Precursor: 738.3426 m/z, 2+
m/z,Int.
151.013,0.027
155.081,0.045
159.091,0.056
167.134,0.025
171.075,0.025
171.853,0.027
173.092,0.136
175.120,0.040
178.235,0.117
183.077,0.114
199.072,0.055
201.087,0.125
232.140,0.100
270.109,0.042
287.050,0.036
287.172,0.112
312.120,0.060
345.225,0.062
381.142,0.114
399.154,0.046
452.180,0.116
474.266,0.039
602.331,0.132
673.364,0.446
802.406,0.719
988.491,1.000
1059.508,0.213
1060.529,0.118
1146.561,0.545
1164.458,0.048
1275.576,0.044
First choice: EAESAWEAQELGR
Probability: 99%
PTMs: none
Elemental formula: C62H94N18O24
Theoretical neutral mass: 1474.6688 Da
Bonds covered: 11 of 12
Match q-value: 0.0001
Source protein: Glycogen debranching enzyme (LOC113495376, A0A7E5VNL0)
Species: Trichoplusia ni
Residues the ladder does not order: E1-A2
What each peak is: 159.091 (imm. W); 173.092 (a(2)); 175.120 (y(1)); 183.077 (b(2)-H2O); 201.087 (b(2)); 232.140 (y(2)); 312.120 (b(3)-H2O); 345.225 (y(3)); 399.154 (b(4)-H2O); 474.266 (y(4)); 602.331 (y(5)); 673.364 (y(6)); 802.406 (y(7)); 988.491 (y(8)); 1059.508 (y(9)); 1146.561 (y(10)); 1275.576 (y(11))

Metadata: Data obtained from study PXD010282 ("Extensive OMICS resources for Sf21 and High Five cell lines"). The study covers Spodoptera frugiperda and Trichoplusia ni. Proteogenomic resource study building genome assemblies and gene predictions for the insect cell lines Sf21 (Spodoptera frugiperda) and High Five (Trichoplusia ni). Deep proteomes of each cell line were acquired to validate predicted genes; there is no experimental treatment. The sample: strain: High Five; material: cells; extract: tryptic peptides, high pH reversed-phase prefractionated; method: MaxQuant Andromeda peak list, HCD FTMS. The digesting enzyme was trypsin. Fragment peaks have been charge-reduced to 1+ wherever their charge could be determined.